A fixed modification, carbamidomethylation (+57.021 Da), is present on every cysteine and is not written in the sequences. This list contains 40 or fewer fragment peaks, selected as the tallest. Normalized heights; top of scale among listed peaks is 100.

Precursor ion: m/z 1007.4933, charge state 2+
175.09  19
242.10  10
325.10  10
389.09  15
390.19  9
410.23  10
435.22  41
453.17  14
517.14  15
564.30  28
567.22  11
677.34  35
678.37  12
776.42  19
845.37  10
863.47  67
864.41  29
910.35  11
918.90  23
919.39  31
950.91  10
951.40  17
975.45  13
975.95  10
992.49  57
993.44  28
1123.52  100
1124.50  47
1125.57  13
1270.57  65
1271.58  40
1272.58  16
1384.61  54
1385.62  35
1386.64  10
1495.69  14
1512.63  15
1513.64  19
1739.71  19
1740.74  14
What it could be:
1. IPSGM[+15.9949]QNFMESVLEFIR | 99%
Modified residues: oxidation on M5; Formula: C89H140N22O27S2; Bond coverage: 12 of 16; From protein: ATP synthase subunit a (atpB, Q112Z1); Position in protein: 60-76; Organism: Trichodesmium erythraeum; Neutral mass: 2012.972 Da
Annotated peaks:
ion	m/z
y1+	175.09
y3+	435.22
y4+	564.30
y5+	677.34
y5+ 13C	678.37
y6+	776.42
y7-H2O+	845.37
y7+	863.47
y7+ 13C	864.41
y16++	951.40
y8-NH3+	975.45
y8+	992.49
y8+ 13C	993.44
y9+	1123.52
y9+ 13C	1124.50
y10+	1270.57
y10+ 13C	1271.58
y11+	1384.61
y11+ 13C	1385.62
y12-NH3+	1495.69
y12+	1512.63

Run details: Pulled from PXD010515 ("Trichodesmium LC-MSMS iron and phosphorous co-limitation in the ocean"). Sample species: Trichodesmium erythraeum IMS101. Cleavage enzyme: trypsin. Instrument | Orbitrap Fusion. MS2 resolution: low (0.5 m/z tolerance).